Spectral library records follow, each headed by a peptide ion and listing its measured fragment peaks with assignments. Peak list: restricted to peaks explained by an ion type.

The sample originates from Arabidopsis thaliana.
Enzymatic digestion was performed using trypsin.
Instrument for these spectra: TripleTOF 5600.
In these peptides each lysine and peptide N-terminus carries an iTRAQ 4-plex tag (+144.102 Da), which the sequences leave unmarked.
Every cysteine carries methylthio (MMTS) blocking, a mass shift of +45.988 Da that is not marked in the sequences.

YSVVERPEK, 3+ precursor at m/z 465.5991
280.172	17	a1
291.211	100	y1
395.198	27	b2
402.252	19	y2-H2O
420.265	33	y2
476.267	16	b3-H2O
494.272	27	b3
517.313	99	y3
544.312	51	y8²⁺
593.343	27	b4
656.373	24	y4-NH3
673.418	15	y4
785.439	20	y5-NH3
802.459	18	y5
878.476	17	b6
ID confidence: 99%

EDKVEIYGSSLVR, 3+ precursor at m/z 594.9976
175.120	32	y1
331.192	56	b3²⁺
389.177	63	b2
445.245	91	b5²⁺
474.306	29	y4
618.362	100	y6
889.491	45	b5
894.505	29	y8
1023.560	27	y9
ID confidence: 99%

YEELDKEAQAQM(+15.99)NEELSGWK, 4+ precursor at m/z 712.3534
308.170	8	b1
402.246	7	int KE
437.210	11	b2
477.295	32	y2
533.782	5	b6²⁺
534.315	61	y3
566.255	12	b3
621.347	100	y4
679.335	7	b4
716.417	4	y5-H2O
733.361	5	b10²⁺
734.430	30	y5
794.367	17	b5
863.482	21	y6
870.935	9	b12²⁺
927.957	6	b13²⁺
992.518	6	y7
1057.004	13	b15²⁺
1167.613	5	a7
1195.608	16	b7
1266.645	21	b8
1394.712	34	b9
1465.763	14	b10
1593.804	28	b11
1983.934	20	b14
2112.970	10	b15
2226.032	5	b16
2846.385	14	precursor
ID confidence: 99%

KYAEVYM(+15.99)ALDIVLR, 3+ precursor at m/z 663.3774
136.078	50	Y immonium
282.170	41	b2-NH3²⁺
326.209	38	b3²⁺
500.363	62	y4
630.835	41	b8²⁺
642.050	78	precursor-CH4SO³⁺
752.463	41	a4
780.441	86	b4
799.504	100	y7
879.526	63	b5
946.540	38	y8
1488.786	38	b10
ID confidence: 99%

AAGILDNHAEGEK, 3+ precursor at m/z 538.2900
110.072	28	H immonium
291.211	100	y1
344.208	49	b3
402.252	36	y2-H2O
457.286	61	b4
477.274	58	y3
532.278	24	precursor-H2O³⁺
570.382	26	b5
606.314	52	y4
677.352	67	y5
685.404	30	b6
ID confidence: 99%

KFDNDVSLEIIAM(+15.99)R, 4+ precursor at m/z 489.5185
158.090	14	y1-NH3
310.185	8	y5²⁺
393.189	88	y3
446.231	16	b5-NH3²⁺
506.274	71	y4
538.785	43	b7-H2O²⁺
547.790	43	b7²⁺
619.360	28	y5
679.393	65	b3
725.401	27	b10²⁺
748.401	23	y6
775.425	7	b4-H2O
793.441	30	b4
908.472	100	b5
1007.523	11	b6
1076.555	12	b7-H2O
1094.570	11	b7
1189.656	22	b8-H2O
1207.646	17	b8
1336.708	93	b9
ID confidence: 99%